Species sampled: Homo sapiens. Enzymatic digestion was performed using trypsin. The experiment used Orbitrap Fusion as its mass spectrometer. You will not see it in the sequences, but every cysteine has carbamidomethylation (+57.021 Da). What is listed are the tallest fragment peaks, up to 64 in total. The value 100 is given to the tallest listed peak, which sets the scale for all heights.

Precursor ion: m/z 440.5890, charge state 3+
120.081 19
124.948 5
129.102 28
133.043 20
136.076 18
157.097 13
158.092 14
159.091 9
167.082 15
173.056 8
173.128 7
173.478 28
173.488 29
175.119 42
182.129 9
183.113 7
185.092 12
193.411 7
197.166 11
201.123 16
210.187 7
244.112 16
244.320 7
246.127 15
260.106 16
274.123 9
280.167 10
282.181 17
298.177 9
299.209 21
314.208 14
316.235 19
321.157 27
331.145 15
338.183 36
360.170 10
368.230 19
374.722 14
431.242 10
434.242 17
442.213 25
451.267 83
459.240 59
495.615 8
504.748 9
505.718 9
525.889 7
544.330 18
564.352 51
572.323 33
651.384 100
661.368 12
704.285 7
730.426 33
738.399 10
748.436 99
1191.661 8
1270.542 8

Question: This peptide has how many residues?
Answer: It has 11 residues.

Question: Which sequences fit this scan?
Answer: KAVCLPSILYR (0.99)

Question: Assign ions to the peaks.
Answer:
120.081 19 none
124.948 5 none
129.102 28 none
133.043 20 immonium C(cam)
136.076 18 immonium Y
157.097 13 int PS-CO
158.092 14 y1-NH3
159.091 9 none
167.082 15 int PS-H2O
173.056 8 none
173.128 7 int SI-CO
173.478 28 none
173.488 29 none
175.119 42 y1
182.129 9 b2-H2O
183.113 7 b2-NH3
185.092 12 int PS
193.411 7 none
197.166 11 none
201.123 16 int SI
210.187 7 none
244.112 16 none
244.320 7 none
246.127 15 int CL-CO
260.106 16 int VC
274.123 9 int CL
280.167 10 int LPS-H2O
282.181 17 b3-NH3
298.177 9 int LPS
299.209 21 b3
314.208 14 int SIL
316.235 19 none
321.157 27 y2-NH3
331.145 15 int AVC
338.183 36 y2
360.170 10 none
368.230 19 none
374.722 14 y6^2
431.242 10 a4
434.242 17 y3-NH3
442.213 25 b4-NH3
451.267 83 y3
459.240 59 b4
495.615 8 none
504.748 9 none
505.718 9 none
525.889 7 none
544.330 18 a5
564.352 51 y4
572.323 33 b5
651.384 100 y5
661.368 12 none
704.285 7 none
730.426 33 y6-H2O
738.399 10 b7-H2O
748.436 99 y6
1191.661 8 y10
1270.542 8 none

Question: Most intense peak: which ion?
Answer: mz=651.384; ion=y5; description=the last 5 residues (SILYR), charge 1+